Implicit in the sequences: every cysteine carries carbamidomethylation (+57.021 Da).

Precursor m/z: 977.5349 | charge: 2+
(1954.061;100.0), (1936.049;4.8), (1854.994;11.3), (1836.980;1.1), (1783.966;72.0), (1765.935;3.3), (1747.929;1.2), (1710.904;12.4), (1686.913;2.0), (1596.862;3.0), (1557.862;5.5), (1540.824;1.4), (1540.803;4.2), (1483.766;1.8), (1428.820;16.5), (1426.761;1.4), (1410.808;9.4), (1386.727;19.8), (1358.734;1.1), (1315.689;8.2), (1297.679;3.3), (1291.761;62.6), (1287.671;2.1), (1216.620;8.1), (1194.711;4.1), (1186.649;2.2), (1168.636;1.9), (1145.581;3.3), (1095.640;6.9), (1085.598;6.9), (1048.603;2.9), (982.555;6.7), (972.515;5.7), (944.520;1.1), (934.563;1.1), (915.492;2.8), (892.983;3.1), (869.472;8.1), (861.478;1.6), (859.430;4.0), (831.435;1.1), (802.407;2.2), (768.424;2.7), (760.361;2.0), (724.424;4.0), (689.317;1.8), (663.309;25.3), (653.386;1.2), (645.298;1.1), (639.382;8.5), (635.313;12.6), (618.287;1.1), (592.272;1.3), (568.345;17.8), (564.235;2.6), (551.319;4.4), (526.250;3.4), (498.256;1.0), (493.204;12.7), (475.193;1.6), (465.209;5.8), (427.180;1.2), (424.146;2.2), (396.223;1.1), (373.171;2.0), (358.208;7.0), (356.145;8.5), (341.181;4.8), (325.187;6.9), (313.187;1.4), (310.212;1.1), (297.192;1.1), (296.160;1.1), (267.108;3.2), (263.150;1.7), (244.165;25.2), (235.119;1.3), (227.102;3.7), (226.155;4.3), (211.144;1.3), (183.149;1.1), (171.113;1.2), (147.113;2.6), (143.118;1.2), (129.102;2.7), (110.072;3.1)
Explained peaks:
110.072  imm. H
129.102  y1-H2O
143.118  a2
147.113  y1
171.113  b2
183.149  int PL-CO
211.144  int PL
226.155  y2-H2O
227.102  int PE
235.119  int HP
244.165  y2
267.108  int EH
310.212  int PVL
325.187  int PLN
341.181  y3-NH3
356.145  int PEE
358.208  y3
396.223  int APLN
427.180  int APEE
493.204  int PEEH
498.256  a5
526.250  b5
551.319  y5-NH3
568.345  y5
635.313  a6
639.382  y6
645.298  b6-H2O
653.386  int PVLLTE
663.309  b6
760.361  b7
768.424  y7
831.435  a8
859.430  b8
869.472  y8
944.520  a9
972.515  b9
982.555  y9
1085.598  b10
1095.640  y10
1168.636  b11-H2O
1186.649  b11
1194.711  y11
1291.761  y12
1297.679  b12-H2O
1315.689  b12
1358.734  a13
1386.727  b13
1410.808  y13-H2O
1428.820  y13
1483.766  b14
1540.824  y14-NH3
1557.862  y14
1596.862  b15
1686.913  y15
1710.904  b16
1765.935  y16-H2O
1783.966  y16
1836.980  y17-H2O
1854.994  y17
1954.061  prec
Best match: VAPEEHPVLLTEAPLNPK
Est. probability: 80%
Runners-up: VAPEEHPVILTEAPLNPK (20%)
Measured neutral mass: 1953.055 Da

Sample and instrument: The sample is from Acanthamoeba castellanii str. Neff. Conditions of this sample: strain: Neff; material: purified mature cyst walls. enzyme=trypsin.